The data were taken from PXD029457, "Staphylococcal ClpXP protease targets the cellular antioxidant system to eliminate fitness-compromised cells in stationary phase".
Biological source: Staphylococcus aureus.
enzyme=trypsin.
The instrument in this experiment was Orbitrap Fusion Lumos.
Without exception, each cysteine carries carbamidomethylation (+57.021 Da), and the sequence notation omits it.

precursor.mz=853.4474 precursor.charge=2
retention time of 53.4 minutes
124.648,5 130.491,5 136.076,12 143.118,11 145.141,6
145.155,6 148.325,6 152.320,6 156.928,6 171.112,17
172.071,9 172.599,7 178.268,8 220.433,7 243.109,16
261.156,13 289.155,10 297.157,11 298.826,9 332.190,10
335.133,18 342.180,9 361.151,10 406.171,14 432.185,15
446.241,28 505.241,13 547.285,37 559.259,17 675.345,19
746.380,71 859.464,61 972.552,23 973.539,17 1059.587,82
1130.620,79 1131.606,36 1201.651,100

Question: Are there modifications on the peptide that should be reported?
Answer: No, there is none to report.

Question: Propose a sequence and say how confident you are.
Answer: VAGNYAASLLAQTNANK
Probability: 0.99

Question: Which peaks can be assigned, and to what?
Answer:
imm Y: 136.076
a2: 143.118
b2: 171.112
int GN: 172.071
int AGN: 243.109
y2: 261.156
y3: 332.190
int GNY: 335.133
b4: 342.180
int AGNY: 406.171
y4: 446.241
b5: 505.241
y5: 547.285
b6-NH3: 559.259
y6: 675.345
y7: 746.380
y8: 859.464
y9: 972.552
y10: 1059.587
y11: 1130.620
y12: 1201.651

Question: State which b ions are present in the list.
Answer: b2, b4 and b5.

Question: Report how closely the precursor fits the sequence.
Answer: By calculation the m/z is 853.4470, which means an error of +0.4 ppm.